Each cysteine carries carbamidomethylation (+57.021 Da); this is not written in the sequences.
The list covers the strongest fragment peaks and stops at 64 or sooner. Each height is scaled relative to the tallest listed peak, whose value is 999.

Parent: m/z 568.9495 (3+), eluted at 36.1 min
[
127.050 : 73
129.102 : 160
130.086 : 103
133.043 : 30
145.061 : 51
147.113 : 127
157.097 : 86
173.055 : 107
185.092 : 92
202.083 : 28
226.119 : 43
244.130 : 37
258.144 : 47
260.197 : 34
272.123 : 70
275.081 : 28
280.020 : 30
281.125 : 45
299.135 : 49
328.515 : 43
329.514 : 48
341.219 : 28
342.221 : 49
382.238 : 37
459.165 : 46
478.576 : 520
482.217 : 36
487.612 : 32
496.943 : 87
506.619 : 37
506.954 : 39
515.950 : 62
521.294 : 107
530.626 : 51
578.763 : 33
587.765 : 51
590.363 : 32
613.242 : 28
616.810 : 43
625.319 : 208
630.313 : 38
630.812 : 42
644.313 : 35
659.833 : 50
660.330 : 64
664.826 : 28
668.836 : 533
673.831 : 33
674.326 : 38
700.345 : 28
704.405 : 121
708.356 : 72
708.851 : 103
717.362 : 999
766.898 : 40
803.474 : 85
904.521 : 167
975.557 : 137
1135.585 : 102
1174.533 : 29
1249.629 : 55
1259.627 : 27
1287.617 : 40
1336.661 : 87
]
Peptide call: GDVPSNCATVNRSSLK [99%]
Molecular formula: C68H117N23O26S; Calculated monoisotopic mass: 1703.8261 Da; Mass error: +0.3 ppm; Share of listed intensity explained: 78%; Cleavages seen: 12 of 15; Neutral mass: 1703.827 Da; Residues the ladder does not order: G1-D2, R12-S14
Peak labels:
129.102	y1-18
130.086	y1-17
133.043	C(cam) immonium
145.061	a2
147.113	y1
157.097	int PS-28
173.055	b2
185.092	int PS
202.083	int SN
244.130	a3
260.197	y2
272.123	b3
275.081	int NC
281.125	int PSN-18
299.135	int PSN
459.165	int PSNC
478.576	y13(3+)
590.363	y5
616.810	y11-17(2+)
625.319	y11(2+)
659.833	y12-18(2+)
660.330	y12-18(2+) M+1
668.836	y12(2+)
704.405	y6
708.356	y13-18(2+)
708.851	y13-17(2+)
717.362	y13(2+)
766.898	y14(2+)
803.474	y7
904.521	y8
975.557	y9
1135.585	y10
1249.629	y11
1336.661	y12

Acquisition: Digest: trypsin. Fragmentation was carried out by HCD, with Orbitrap Exploris 480 as the instrument.